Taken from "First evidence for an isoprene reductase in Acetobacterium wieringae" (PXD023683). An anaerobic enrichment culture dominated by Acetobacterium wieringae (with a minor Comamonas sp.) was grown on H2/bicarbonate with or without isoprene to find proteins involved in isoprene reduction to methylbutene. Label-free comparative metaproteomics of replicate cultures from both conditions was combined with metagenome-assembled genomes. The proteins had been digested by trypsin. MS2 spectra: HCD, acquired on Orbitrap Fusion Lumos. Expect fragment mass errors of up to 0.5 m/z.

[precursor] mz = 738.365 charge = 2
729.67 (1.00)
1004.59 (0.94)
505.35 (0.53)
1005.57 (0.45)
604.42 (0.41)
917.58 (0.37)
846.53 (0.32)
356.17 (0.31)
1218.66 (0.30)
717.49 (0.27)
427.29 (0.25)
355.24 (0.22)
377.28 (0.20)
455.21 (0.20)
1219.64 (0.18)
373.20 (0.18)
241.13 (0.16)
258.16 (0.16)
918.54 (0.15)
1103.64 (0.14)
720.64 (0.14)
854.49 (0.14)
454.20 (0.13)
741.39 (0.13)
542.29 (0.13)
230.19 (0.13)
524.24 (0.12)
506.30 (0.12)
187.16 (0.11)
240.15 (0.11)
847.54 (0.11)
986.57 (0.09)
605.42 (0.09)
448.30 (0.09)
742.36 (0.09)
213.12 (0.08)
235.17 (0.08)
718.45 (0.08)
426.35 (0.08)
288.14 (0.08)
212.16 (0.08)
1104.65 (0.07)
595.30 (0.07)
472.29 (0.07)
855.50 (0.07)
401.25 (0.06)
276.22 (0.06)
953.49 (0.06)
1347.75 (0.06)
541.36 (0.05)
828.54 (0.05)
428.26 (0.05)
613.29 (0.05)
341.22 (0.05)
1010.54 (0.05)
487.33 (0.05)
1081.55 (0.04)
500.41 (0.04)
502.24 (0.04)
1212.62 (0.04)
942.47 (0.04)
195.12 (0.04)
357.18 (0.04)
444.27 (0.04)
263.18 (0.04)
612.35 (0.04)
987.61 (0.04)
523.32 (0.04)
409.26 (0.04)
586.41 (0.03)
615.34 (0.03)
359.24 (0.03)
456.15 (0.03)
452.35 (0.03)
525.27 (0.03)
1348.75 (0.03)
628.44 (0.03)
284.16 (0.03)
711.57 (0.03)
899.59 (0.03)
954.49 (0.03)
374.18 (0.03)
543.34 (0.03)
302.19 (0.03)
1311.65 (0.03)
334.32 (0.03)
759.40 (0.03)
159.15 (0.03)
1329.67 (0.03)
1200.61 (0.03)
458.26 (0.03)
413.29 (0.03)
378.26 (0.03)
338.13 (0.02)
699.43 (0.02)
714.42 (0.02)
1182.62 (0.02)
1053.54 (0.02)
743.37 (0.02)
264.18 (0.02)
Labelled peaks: a2 (230.19) | b2-H2O (240.15) | b2-NH3 (241.13) | b2 (258.16) | y2 (276.22) | b3-H2O (355.24) | b3-NH3 (356.17) | b3-NH3+i (357.18) | b3 (373.20) | b3+i (374.18) | y3 (377.28) | y3+i (378.26) | a4 (444.27) | y4 (448.30) | b4-H2O (454.20) | b4-NH3 (455.21) | b4-NH3+i (456.15) | b4 (472.29) | y5-H2O (487.33) | y5 (505.35) | y5+i (506.30) | b5-H2O (541.36) | b5-NH3 (542.29) | b5-NH3+i (543.34) | y6-H2O (586.41) | y6 (604.42) | y6+i (605.42) | b6-H2O (612.35) | b6-NH3 (613.29) | y7-H2O (699.43) | y7 (717.49) | y7+i (718.45) | prec-H2O(2+) (729.67) | b7-H2O (741.39) | b7 (759.40) | y8-H2O (828.54) | y8 (846.53) | y8+i (847.54) | b8-H2O (854.49) | y9-H2O (899.59) | y9 (917.58) | y9+i (918.54) | b9-H2O (953.49) | y10-H2O (986.57) | y10 (1004.59) | y10+i (1005.57) | b10-H2O (1010.54) | b11-H2O (1081.55) | y11 (1103.64) | y11+i (1104.65) | b12-H2O (1182.62) | b12 (1200.61) | y12 (1218.66) | y12+i (1219.64) | b13-H2O (1311.65) | b13 (1329.67) | y13 (1347.75) | y13+i (1348.75)
Best hit: QEDVSAEIVGATEK (prob. 99%)
PTMs: none | Theoretical neutral mass: 1474.7151 Da | Matched intensity: 80% | Backbone bonds with an ion: 13 of 13 | Order not fixed by the main ion series: none